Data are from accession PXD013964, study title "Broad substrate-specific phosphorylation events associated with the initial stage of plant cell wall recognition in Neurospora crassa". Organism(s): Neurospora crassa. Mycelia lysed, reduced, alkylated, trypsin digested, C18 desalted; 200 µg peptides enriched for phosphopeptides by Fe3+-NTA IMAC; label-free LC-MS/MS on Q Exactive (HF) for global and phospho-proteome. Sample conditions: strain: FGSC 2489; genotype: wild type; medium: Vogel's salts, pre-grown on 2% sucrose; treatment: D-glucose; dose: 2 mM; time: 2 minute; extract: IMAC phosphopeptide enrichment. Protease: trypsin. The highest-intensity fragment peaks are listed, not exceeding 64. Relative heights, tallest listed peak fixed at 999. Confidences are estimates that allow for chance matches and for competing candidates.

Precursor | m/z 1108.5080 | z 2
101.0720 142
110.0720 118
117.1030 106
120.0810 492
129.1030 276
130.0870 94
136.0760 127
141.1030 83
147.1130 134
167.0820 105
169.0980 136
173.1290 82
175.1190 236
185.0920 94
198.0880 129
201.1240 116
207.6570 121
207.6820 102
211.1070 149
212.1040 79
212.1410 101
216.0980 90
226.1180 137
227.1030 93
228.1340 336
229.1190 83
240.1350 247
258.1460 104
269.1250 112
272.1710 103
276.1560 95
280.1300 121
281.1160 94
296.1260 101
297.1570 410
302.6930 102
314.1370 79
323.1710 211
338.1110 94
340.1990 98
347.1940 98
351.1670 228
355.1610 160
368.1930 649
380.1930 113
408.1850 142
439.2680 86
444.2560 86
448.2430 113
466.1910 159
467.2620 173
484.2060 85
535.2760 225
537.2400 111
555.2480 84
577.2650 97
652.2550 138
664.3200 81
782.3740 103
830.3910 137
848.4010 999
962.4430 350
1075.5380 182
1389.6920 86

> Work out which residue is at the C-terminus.
Lysine (K).

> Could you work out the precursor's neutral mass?
It is 2215.001 Da, since (m/z − 1.00728) × 2 gives that value.

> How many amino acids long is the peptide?
Residues: 20.

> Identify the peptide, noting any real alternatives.
VQS(+79.97)AVDFSNLLNPSESTAEK (prob. 98%)

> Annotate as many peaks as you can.
848.40  y8
368.19  b4-H3PO4
120.08  immonium F
297.16  b3-H3PO4
962.44  y9
228.13  b2
129.10  y1-H2O
535.28  y5
1075.54  y10
467.26  b5-H3PO4
211.11  b2-NH3
101.07  immonium Q
830.39  y8-H2O
147.11  y1
448.24  y4
167.08  PS-H2O internal
258.15  y2-H2O
296.13  PSE-H2O internal
347.19  y3
276.16  y2
130.09  y1-NH3
185.09  PS internal
338.11  S(+79.97)AV internal
1389.69  y13
664.32  y6
212.10  NP internal
314.14  PSE internal